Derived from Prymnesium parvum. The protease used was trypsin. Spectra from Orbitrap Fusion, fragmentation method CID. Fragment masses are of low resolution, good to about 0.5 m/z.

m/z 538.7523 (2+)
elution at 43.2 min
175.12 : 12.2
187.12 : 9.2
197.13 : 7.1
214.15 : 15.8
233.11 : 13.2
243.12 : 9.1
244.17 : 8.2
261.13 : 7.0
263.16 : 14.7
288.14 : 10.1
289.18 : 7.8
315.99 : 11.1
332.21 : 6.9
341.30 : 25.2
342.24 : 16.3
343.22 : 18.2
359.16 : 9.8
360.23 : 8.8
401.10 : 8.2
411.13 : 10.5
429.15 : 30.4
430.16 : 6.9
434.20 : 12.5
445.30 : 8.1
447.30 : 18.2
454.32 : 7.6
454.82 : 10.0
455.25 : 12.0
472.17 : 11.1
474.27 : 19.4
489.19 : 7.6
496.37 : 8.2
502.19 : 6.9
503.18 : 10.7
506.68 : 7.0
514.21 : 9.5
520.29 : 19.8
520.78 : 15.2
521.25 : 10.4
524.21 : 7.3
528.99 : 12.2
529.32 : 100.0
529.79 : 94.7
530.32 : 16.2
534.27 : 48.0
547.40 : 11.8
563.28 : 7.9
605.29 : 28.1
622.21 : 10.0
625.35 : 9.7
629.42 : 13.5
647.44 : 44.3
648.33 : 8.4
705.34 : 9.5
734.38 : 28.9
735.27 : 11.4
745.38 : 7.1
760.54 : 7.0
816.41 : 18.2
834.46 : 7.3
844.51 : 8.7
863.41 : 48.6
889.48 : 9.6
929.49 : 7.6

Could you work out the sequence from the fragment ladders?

The 2+ precursor ion, m/z 538.7523, has neutral mass 1075.490 Da.

y series read C-terminus first; origin at water plus a proton (19.018):
y1 175.12: +156.10 = R
y2 288.14: +113.02 = L/I
y3 359.16: +71.02 = A
y4 474.27: +115.11 = D
y5 605.29: +131.02 = M
y6 734.38: +129.09 = E
y7 863.41: +129.03 = E
Subtracting the last y ion from MH+: 213.09 = a gap that fits G + R, or N + V (order open)

Reading the b ions from the N-terminus, with a proton (1.007) as the start:
b2 214.15: +213.14 = a gap that fits G + R, or N + V (order open)
b3 343.22: +129.07 = E
b4 472.17: +128.95 = E

Partial sequence: [213.14]EEMDALR. L is written for L/I.

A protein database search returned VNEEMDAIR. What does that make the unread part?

- VN: calculated 213.111, observed 213.14
The peptide's calculated mass is 1075.497 Da.

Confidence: firm
Ions assigned:
ion	m/z
y1	175.12
b2-NH3	197.13
b2	214.15
y2	288.14
y3-H2O	341.30
b3	343.22
y3	359.16
b4-H2O	454.32
b4-NH3	455.25
b4	472.17
y4	474.27
y8^2	489.19
prec-H2O^2	529.32
y5	605.29
y6	734.38
y6 13C	735.27
y7	863.41